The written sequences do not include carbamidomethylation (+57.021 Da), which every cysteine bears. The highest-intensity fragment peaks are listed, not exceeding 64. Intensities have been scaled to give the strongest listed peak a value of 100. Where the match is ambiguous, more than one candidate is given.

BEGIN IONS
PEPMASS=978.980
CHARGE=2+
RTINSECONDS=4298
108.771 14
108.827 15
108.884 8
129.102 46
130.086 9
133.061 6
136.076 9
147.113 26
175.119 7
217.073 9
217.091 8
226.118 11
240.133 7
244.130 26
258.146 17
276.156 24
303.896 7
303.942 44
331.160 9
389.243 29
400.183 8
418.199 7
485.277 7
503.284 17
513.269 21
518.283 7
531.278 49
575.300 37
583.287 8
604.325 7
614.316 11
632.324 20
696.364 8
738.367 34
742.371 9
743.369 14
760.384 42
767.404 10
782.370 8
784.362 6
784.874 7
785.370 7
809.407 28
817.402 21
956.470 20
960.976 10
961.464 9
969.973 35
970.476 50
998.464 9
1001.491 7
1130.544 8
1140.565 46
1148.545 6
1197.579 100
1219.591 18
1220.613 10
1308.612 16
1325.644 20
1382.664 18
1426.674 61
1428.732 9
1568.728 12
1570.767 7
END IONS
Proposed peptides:
1) KDSSITQGPSFAYGELEK, 0.99
Modifications: none | Explained intensity: 80% | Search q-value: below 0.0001 | Protein's organism: Mus musculus | Order taken from the database: K1-D2, P9-S10
Annotated peaks:
129.102,y1-H2O
130.086,y1-NH3
136.076,immonium Y
147.113,y1
226.118,b2-H2O
244.130,b2
258.146,y2-H2O
276.156,y2
331.160,b3
389.243,y3
400.183,b4-H2O
418.199,b4
503.284,a5
513.269,b5-H2O
518.283,y4
531.278,b5
575.300,y5
614.316,b6-H2O
632.324,b6
738.367,y6
742.371,b7-H2O
743.369,b7-NH3
760.384,b7
784.874,b15²⁺
785.370,b15²⁺ iso1
809.407,y7
817.402,b8
956.470,y8
969.973,p-H2O²⁺
970.476,p-NH3²⁺
1001.491,b10
1130.544,b11-H2O
1140.565,y10
1148.545,b11
1197.579,y11
1219.591,b12
1308.612,y12-NH3
1325.644,y12
1382.664,b13
1426.674,y13
1568.728,b15

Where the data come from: Source organism: Mus musculus. Conditions of this sample: genotype: wild type; health: healthy. The proteins were cleaved with trypsin. Recorded with HCD fragmentation (instrument: Q Exactive HF-X).